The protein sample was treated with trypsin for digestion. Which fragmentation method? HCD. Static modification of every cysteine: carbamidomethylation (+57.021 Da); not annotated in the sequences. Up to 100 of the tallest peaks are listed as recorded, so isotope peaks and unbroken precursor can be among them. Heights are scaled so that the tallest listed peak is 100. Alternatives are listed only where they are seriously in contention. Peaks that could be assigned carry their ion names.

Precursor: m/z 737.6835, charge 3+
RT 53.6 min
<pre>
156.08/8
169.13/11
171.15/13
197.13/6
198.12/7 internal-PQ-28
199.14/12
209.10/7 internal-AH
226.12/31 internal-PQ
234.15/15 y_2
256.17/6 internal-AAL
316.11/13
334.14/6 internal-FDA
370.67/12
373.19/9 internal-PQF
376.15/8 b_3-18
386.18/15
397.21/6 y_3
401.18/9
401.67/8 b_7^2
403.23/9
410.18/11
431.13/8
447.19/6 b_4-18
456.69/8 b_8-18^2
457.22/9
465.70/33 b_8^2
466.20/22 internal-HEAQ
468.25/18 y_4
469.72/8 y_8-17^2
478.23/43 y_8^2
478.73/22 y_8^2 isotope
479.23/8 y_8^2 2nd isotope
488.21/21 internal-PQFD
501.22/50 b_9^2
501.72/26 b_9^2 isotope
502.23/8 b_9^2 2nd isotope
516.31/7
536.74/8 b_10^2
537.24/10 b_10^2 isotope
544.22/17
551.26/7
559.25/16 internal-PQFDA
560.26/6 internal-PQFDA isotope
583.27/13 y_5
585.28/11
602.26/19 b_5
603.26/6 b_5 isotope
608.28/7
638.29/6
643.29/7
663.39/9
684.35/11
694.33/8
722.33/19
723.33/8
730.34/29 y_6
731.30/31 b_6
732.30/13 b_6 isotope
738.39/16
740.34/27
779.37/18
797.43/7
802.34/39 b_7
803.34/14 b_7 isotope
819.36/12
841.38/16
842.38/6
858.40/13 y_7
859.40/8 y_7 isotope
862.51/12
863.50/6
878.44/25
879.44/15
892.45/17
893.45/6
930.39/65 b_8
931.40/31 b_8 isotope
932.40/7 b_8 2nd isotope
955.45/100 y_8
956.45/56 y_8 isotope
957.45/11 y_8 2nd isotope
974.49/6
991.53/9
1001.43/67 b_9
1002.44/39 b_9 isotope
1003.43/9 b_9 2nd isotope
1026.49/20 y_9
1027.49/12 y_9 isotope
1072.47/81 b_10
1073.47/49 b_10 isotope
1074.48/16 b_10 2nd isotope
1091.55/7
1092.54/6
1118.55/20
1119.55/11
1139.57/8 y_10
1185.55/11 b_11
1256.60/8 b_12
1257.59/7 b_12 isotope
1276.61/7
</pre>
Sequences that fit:
1. (ac)-SYTAHEAQAALAPQFDAYSK, 99%
Modified residues: acetylation on the N-terminus | Molecular formula: C99H143N25O33 | Calculated mass: 2210.0280 Da | Error: +0.3 ppm | Bond coverage: 14 of 19 | Measured neutral mass: 2210.029 Da | Residues whose order the peaks leave open: S1-H5, S19-K20